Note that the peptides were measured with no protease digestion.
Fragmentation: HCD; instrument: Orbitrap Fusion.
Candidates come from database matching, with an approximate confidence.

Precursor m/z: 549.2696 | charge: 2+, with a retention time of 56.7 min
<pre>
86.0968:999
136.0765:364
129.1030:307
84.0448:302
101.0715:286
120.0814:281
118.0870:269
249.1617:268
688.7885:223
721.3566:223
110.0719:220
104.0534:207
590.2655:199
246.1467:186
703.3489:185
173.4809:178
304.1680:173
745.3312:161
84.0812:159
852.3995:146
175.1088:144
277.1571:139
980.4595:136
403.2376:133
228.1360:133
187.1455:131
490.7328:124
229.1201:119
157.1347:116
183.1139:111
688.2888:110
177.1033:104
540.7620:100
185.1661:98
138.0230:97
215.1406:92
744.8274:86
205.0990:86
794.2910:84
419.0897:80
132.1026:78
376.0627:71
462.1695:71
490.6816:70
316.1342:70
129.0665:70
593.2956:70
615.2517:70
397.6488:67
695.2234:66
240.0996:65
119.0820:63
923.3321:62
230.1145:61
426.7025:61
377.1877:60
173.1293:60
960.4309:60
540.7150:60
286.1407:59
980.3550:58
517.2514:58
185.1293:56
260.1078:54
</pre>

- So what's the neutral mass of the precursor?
  Applying (m/z − 1.00728) × 2 yields 1096.525 Da.

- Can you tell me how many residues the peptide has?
  A total of 9 residues.

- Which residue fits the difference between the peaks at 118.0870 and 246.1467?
  The spacing comes out at 128.0597. That corresponds to glutamine (Q), residue mass 128.0586.

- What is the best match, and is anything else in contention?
  YITSQQMQV
Est. probability: 98%

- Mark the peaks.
  immonium Q-17 84.0448, immonium L/I 86.0968, immonium Q 101.0715, immonium M 104.0534, y1 118.0870, immonium Y 136.0765, y2-18 228.1360, y2-17 229.1201, y2 246.1467, a2 249.1617, b2 277.1571, y3 377.1877, precursor-17^2 540.7620, b5 593.2956, b6-18 703.3489, b6 721.3566, b7 852.3995, b8 980.4595

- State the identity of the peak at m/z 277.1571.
  The signal at m/z 277.1571 is annotated b2: the first 2 residues (YI), charge 1+.

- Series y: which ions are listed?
  y1, y2 and y3.

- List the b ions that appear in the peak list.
  b2, b5, b6, b7 and b8.

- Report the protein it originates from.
  Nuclear receptor corepressor 1 (NCOR1, O75376), residues 1617 to 1625.